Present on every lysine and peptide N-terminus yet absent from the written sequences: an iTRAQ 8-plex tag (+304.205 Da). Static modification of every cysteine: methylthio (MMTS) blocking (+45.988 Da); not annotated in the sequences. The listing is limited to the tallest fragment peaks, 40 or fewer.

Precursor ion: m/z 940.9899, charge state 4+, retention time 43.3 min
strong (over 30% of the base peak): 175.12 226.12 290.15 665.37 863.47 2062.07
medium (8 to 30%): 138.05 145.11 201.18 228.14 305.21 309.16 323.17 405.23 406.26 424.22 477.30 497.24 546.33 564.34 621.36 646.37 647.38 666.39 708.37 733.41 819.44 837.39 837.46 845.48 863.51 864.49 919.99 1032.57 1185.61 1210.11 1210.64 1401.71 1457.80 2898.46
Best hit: TASTPTPPQTGGGLEPQANGETPQVAVIVRPDDR
Posterior probability: 90%
Other candidates: none
Modified residues: only the fixed ones
Formula: C153[13C]7H262N47[15N]O56
Explained intensity: 53%
Taxon: Homo sapiens
Precursor neutral mass: 3759.930 Da
Residues the ladder does not order: P5-T6, P7-E15, P16-E21, T22-D32
Ion assignments: 175.12 is y1, 228.14 is int. QV, 290.15 is y2, 406.26 is b1, 424.22 is int. TPPQ, 477.30 is b2, 546.33 is b3-H2O, 564.34 is b3, 647.38 is b4-H2O, 665.37 is b4, 733.41 is y13²⁺, 863.47 is b6, 2062.07 is y19, 2898.46 is y28

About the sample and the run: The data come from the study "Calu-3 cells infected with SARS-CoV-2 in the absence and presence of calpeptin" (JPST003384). The material is from Homo sapiens. Sample details: strain: Calu-3; material: cells. Enzymatic digestion was performed using trypsin. Instrument used: TripleTOF 5600.